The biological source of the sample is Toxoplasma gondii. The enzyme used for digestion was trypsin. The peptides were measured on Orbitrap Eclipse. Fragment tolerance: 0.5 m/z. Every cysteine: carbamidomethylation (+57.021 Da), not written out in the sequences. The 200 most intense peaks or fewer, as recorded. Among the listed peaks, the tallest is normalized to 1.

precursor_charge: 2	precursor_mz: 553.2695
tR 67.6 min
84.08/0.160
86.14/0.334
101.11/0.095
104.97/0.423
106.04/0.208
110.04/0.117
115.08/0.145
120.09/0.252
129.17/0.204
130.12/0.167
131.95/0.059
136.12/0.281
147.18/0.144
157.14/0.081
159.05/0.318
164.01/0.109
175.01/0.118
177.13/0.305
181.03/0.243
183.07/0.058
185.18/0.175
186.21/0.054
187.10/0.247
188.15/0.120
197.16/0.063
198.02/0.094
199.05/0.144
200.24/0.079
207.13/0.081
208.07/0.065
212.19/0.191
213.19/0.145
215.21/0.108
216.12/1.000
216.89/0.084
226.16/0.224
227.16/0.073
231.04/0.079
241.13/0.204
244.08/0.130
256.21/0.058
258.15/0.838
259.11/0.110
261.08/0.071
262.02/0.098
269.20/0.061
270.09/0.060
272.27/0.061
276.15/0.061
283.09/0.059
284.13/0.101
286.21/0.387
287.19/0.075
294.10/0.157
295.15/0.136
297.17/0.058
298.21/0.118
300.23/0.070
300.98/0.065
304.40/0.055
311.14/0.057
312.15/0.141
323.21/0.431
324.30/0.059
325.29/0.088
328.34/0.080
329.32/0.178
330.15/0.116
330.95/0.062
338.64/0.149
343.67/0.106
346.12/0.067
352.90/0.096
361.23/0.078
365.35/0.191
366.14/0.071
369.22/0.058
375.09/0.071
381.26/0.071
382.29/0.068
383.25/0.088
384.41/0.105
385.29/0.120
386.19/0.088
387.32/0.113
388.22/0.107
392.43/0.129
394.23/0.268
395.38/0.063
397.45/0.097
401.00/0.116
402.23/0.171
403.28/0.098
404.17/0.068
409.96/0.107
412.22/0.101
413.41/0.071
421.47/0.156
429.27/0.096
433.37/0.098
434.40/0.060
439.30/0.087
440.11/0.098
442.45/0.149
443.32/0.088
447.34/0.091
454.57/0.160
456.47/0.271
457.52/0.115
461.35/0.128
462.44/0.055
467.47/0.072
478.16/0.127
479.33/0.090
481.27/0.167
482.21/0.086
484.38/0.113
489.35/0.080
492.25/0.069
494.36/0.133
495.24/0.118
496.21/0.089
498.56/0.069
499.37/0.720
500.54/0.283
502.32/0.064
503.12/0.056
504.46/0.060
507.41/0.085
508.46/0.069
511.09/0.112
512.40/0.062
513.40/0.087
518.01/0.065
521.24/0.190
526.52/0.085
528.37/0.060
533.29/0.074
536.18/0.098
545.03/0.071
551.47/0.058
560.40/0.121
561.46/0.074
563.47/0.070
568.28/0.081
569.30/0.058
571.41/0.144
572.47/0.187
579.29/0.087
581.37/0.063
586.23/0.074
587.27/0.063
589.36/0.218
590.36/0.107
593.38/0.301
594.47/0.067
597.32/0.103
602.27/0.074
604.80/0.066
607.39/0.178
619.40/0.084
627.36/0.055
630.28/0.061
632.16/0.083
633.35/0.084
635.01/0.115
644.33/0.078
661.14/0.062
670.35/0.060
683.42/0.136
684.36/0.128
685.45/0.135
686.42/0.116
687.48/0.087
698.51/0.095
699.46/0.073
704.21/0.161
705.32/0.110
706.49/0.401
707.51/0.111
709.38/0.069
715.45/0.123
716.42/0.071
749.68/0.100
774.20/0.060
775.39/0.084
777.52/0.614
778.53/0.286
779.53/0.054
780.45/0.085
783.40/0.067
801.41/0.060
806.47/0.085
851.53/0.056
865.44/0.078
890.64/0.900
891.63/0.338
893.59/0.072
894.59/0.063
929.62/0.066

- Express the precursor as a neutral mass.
  Computed: 1104.524 Da. Method: (m/z − 1.00728) × 2.

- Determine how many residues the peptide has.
  It contains 10 residues.

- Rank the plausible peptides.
  WVFSSPPQAS
Probability: 99%

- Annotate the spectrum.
  177.13,y2
402.23,y4
499.37,y5
586.23,y6
286.21,b2
433.37,b3
607.39,b5
801.41,b7
929.62,b8
502.32,b4-H2O
783.40,b7-H2O
258.15,a2
120.09,immonium F
500.54,y5 13C

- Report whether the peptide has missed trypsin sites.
  No missed cleavages.

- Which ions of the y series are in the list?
  y2, y4, y5 and y6.

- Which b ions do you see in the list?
  b2, b3, b5, b7 and b8.

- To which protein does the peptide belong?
  Transmembrane protein (TGME49_230910, S8GKD0), residues 444 to 453.